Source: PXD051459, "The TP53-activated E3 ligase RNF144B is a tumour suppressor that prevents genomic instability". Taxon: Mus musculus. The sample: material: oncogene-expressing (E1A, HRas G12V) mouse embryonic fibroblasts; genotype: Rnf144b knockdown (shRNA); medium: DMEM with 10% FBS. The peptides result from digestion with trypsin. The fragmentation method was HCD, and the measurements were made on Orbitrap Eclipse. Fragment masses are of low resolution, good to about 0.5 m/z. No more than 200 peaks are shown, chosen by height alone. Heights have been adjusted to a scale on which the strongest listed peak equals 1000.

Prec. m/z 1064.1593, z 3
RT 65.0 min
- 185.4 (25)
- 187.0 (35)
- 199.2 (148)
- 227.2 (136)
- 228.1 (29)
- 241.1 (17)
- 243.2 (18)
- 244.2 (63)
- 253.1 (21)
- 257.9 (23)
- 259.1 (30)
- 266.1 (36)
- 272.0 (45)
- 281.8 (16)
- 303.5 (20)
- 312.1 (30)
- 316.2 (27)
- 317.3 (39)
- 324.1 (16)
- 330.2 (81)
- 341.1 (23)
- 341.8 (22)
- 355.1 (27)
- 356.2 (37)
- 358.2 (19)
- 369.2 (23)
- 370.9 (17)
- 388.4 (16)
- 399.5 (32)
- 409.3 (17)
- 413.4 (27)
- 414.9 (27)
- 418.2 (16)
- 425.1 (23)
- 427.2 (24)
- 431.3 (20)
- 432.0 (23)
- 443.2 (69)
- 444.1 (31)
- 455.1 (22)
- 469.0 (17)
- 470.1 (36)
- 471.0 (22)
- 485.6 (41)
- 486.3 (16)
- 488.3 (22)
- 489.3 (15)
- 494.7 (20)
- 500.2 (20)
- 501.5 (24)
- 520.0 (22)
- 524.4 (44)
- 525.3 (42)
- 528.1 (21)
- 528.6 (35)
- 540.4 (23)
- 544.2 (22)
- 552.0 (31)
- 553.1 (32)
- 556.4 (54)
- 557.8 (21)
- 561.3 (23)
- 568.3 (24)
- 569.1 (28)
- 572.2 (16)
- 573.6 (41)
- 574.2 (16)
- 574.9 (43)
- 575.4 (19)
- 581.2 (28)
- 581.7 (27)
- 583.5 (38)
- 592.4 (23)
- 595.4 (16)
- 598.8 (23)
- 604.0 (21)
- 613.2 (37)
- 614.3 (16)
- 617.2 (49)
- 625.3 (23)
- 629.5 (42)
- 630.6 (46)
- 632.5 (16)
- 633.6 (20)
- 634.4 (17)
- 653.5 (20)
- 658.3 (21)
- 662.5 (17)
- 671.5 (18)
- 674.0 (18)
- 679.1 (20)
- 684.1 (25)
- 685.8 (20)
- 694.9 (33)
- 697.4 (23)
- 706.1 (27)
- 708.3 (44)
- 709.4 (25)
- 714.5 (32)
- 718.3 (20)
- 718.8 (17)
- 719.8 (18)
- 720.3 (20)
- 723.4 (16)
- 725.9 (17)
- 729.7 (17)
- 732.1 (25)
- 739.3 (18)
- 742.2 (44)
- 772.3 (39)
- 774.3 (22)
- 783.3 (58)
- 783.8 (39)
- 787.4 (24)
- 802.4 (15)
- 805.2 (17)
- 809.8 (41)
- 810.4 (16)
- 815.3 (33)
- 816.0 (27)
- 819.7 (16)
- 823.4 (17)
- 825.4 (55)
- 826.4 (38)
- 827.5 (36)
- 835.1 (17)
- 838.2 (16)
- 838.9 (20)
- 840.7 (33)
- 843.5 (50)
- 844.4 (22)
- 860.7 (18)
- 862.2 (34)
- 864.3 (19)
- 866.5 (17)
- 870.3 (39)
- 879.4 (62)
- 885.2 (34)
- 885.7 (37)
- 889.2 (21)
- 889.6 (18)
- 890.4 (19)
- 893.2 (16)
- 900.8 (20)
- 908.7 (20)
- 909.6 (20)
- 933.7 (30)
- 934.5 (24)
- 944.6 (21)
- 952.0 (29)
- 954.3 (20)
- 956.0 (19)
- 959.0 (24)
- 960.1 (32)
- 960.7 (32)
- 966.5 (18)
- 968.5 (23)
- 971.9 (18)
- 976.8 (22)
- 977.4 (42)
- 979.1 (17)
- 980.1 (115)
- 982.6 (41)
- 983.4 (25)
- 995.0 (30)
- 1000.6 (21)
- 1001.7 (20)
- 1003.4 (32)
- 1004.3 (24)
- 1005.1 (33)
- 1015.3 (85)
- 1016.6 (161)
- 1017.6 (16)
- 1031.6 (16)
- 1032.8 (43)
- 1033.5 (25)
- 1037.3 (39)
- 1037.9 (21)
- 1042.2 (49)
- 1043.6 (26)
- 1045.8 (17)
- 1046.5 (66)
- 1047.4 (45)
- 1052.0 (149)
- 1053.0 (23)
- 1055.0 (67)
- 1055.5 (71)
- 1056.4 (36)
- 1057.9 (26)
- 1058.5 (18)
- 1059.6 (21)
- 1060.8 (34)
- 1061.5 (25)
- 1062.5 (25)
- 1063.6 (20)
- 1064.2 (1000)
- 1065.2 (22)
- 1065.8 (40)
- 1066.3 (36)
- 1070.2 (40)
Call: LIEEAWTPPAEGEHSLEGEVHC[Carbamidomethyl]SAEDAVK - 99%
Modifications: carbamidomethylation on C22
Elemental formula: C137H208N36O50S
Monoisotopic mass: 3189.4561 Da
Precursor mass error: -0.0 ppm
Intensity explained: 11%
Taxon: Mus musculus
Neutral mass: 3189.456 Da
Fragment matches: 317.3 is y3 +AVK, 561.3 is y5 +ED, 879.4 is y8 +C[Carbamidomethyl]SA, 1016.6 is y9 +H, 1042.2 is y19²⁺, 227.2 is b2 +LI, 356.2 is b3 +E, 556.4 is b5 +EA, 843.5 is b7 +WT, 199.2 is a2, 844.4 is b7 13C, 1017.6 is y9 13C